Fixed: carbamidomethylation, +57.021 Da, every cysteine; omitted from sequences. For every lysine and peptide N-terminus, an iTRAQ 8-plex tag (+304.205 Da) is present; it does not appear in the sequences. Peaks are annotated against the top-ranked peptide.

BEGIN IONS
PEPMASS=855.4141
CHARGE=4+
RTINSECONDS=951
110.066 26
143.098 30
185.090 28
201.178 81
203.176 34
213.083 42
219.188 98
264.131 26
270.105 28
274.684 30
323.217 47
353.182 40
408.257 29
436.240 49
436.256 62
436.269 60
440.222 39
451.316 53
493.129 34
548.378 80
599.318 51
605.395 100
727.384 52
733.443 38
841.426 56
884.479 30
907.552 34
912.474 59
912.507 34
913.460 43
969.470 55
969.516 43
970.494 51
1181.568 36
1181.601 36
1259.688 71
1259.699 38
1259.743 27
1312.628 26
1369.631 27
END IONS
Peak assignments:
mz,ion
451.316,y1 +K
548.378,y2 +P
274.684,y2++
605.395,y3 +G
733.443,y5 +GA
1259.688,y11
436.256,b1 +M
599.318,b2 +Y
727.384,b3 +Q
841.426,b5 +GG
969.470,b7 +AG
1181.568,b9 +PD
1369.631,b11 +MG
408.257,a1
353.182,internal PPSA
493.129,internal M[Oxidation]DDD
First choice: MYQGGAGPDMGAGAM[Oxidation]DDDVPPSASSGAGPK, probability 0.75 or MYQGGAGPDM[Oxidation]GAGAMDDDVPPSASSGAGPK, probability 0.10

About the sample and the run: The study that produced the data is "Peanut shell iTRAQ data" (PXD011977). The sample was obtained from Arachis hypogaea. Digestion of the proteins employed trypsin. The instrument was TripleTOF 5600.